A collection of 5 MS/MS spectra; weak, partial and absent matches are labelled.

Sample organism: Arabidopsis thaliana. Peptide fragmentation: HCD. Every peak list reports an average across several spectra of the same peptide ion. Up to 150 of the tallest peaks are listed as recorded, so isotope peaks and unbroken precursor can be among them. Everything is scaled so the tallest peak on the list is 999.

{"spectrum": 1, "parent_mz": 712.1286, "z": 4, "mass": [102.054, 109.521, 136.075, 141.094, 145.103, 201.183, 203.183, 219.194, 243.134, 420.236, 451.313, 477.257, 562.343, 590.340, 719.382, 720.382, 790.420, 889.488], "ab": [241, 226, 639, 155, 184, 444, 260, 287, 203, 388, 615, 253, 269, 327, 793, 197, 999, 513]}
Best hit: [+304.2054]-N[+0.9840]GLEAVIESDLQGLTEYEQK[+304.2054]
Certainty: fairly high, 90%
Calculated mass: 2844.4854 Da
Source protein: Malate dehydrogenase, chloroplastic (At3g47520, Q9SN86)
Organism: Arabidopsis thaliana
Ions assigned:
- imm E, 102.054
- imm Y, 136.075
- int. LE, 243.134
- b1, 420.236
- y1, 451.313
- b2, 477.257
- a3, 562.343
- b3, 590.340
- b4, 719.382
- b4 isotope, 720.382
- b5, 790.420
- b6, 889.488

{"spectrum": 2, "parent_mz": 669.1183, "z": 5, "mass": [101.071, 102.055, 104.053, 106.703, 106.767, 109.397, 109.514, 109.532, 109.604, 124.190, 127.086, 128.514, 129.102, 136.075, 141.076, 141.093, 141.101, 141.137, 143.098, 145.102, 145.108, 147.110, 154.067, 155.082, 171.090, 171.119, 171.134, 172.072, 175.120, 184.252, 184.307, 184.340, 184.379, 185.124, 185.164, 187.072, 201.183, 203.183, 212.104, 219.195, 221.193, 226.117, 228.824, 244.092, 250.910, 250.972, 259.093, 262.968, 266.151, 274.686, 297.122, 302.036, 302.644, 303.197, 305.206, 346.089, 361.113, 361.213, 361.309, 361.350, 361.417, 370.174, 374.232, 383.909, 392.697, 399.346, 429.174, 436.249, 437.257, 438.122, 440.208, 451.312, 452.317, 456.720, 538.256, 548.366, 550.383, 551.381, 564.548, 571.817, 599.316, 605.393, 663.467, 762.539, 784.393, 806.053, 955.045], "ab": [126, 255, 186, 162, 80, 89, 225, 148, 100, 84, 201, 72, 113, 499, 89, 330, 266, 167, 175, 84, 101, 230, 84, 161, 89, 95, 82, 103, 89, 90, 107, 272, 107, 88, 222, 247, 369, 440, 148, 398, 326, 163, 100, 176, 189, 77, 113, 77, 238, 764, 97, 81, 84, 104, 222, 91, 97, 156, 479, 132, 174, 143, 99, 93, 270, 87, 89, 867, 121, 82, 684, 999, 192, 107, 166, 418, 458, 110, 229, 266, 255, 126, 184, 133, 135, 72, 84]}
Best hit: [+304.2054]-MYQGAGGEAGGPGASGMDDDAPPASGGAGPK[+304.2054]
Certainty: low, 60%
Not ruled out: something else, low, 40%
Ions assigned:
- imm Q, 101.071
- imm E, 102.055
- imm M, 104.053
- imm Y, 136.075
- int. GGP, 212.104
- int. PGA, 226.117
- int. GGE, 244.092
- int. APP, 266.151
- y2++, 274.686
- y3++, 303.197
- cleaved tag, 305.206
- int. DDD, 346.089
- int. PGASG, 370.174
- b1, 436.249
- b1 isotope, 437.257
- y1, 451.312
- y1 isotope, 452.317
- y2, 548.366
- y10++, 571.817
- b2, 599.316
- y3, 605.393
- b4, 784.393

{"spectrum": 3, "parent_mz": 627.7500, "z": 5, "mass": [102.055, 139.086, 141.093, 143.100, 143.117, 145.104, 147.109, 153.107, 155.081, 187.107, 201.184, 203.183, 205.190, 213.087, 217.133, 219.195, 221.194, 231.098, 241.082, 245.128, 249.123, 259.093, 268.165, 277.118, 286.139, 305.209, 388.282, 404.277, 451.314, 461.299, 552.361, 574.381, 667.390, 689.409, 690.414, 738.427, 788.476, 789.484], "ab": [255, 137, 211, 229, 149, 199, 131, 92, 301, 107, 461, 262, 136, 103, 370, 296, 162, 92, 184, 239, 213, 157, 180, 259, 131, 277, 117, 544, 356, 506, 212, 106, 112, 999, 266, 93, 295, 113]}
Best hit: [+304.2054]-VGLDVFEEEPFMK[+304.2054]PGLADTK[+304.2054]
Certainty: fairly high, 90%
Calculated mass: 3133.7138 Da
Source protein: Glycerate dehydrogenase HPR, peroxisomal (HPR, Q9C9W5)
Organism: Arabidopsis thaliana
Ions assigned:
- imm E, 102.055
- int. PGL, 268.165
- int. GLD, 286.139
- cleaved tag, 305.209
- b1, 404.277
- y1, 451.314
- b2, 461.299
- y2, 552.361
- b3, 574.381
- y3, 667.390
- b4, 689.409
- b4 isotope, 690.414
- y4, 738.427
- b5, 788.476
- b5 isotope, 789.484

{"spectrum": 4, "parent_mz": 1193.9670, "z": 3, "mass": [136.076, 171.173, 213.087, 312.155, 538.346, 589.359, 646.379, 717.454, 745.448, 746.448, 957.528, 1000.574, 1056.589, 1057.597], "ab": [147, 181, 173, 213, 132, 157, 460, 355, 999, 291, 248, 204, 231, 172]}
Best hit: [+304.2054]-GLNGVPDVIEC[+57.0215]SYVQSTITELPFFASK[+304.2054]
Certainty: fairly high, 90%
Calculated mass: 3578.8792 Da
Source protein: Malate dehydrogenase 1, mitochondrial (At1g53240, Q9ZP06)
Organism: Arabidopsis thaliana
Ions assigned:
- imm Y, 136.076
- int. PD, 213.087
- int. VPD, 312.155
- y2, 538.346
- b3, 589.359
- b4, 646.379
- a5, 717.454
- b5, 745.448
- b5 isotope, 746.448
- b7, 957.528
- y6, 1000.574
- b8, 1056.589
- b8 isotope, 1057.597

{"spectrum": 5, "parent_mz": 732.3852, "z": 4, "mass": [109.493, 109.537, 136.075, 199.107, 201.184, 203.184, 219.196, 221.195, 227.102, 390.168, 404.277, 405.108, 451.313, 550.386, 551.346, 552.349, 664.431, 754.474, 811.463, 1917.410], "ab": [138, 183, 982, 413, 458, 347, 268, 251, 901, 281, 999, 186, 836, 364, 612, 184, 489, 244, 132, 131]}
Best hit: [+304.2054]-VFIM[+15.9949]DNC[+57.0215]EDIIPEYLGFVK[+304.2054]
Certainty: fairly high, 90%
Calculated mass: 2925.5118 Da
Ions assigned:
- imm Y, 136.075
- int. PE-CO, 199.107
- int. PE, 227.102
- int. PEY, 390.168
- b1, 404.277
- int. C[+57.0215]ED, 405.108
- y1, 451.313
- y2, 550.386
- b2, 551.346
- b2 isotope, 552.349
- b3, 664.431
- y4, 754.474
- b4, 811.463